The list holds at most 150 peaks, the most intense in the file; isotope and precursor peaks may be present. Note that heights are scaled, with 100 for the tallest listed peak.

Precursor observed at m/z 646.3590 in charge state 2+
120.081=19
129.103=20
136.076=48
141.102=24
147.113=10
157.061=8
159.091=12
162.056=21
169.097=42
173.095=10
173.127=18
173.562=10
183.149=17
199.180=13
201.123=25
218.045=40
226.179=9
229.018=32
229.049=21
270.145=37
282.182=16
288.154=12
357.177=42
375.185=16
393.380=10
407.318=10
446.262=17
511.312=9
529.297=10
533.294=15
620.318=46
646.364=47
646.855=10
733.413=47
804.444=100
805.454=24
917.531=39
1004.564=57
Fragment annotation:
y1 147.113
y4 446.262
y5 533.294
y6 620.318
y7 733.413
y8 804.444
y9 917.531
y10 1004.564
b3 288.154
b4 375.185
y1-18 129.103
b2-18 157.061
b3-18 270.145
b4-18 357.177
internal SL-28 173.127
internal SL 201.123
y8+i 805.454
Potential peptides:
* SSLSIALSSGLEK (99%)
PTMs: none; Error: +0.3 ppm; Backbone bonds with an ion: 8 of 12; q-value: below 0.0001; Species: Homo sapiens; Precursor neutral mass: 1290.703 Da; Order not fixed by the main ion series: S1-L3, G10-E12

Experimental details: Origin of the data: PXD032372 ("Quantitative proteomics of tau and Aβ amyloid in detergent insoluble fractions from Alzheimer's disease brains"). The sample is from Homo sapiens. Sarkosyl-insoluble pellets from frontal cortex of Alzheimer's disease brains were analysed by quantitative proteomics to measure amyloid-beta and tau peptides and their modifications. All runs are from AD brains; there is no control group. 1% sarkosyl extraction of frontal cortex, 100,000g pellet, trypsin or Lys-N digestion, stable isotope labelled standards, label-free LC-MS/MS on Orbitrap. Conditions of this sample: material: frontal cortex; clinical group: Alzheimer's disease. Protein cleavage by trypsin. The mass spectrometer used was Orbitrap Eclipse, with HCD as the fragmentation method.